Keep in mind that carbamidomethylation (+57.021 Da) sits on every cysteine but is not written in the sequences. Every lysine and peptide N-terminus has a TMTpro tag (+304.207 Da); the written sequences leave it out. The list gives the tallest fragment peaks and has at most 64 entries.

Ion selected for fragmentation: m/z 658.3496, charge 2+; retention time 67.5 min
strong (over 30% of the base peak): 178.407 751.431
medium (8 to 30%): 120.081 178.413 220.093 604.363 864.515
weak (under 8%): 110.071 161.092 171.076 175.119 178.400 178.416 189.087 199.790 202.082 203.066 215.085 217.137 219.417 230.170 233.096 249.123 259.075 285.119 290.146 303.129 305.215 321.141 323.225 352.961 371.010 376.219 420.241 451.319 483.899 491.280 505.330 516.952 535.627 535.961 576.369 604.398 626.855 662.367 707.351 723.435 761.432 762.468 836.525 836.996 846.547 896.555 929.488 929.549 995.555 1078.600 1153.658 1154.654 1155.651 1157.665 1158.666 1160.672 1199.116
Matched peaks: 751.431 [b4] | 604.363 [b3] | 864.515 [b5] | 120.081 [imm F] | 220.093 [y2] | 491.280 [b2] | 420.241 [b1] | 995.555 [b6] | 203.066 [y2-NH3] | 723.435 [a4] | 202.082 [y2-H2O] | 576.369 [a3] | 303.129 [y3-H2O] | 1078.600 [b7-H2O] | 305.215 [whole tag] | 836.525 [a5] | 321.141 [y3]
Best hit: DAIFIMTSN
Estimated confidence: very strong, 99%
Modifications: only the fixed ones; Share of listed intensity explained: 41%; Protein match: Mitochondrial disaggregase (CLPB, Q9H078); Position in protein: 488-496; Species: Homo sapiens; Neutral mass: 1314.685 Da; Termini: one end was not made by the enzyme

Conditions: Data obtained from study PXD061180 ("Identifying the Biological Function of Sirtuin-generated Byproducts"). The biological material was derived from Homo sapiens. Sample details: strain: HCT116; material: cell lysate; extract: soluble fraction after 48-58 °C heat gradient; multiplexed treatments: water control, O-acetyl-ADP-ribose, ADP-ribose, nicotinamide, NAD, AMP (1 mM each). Protease for the digest: trypsin. The mass spectrometer used was Orbitrap Fusion Lumos, with HCD as the fragmentation method.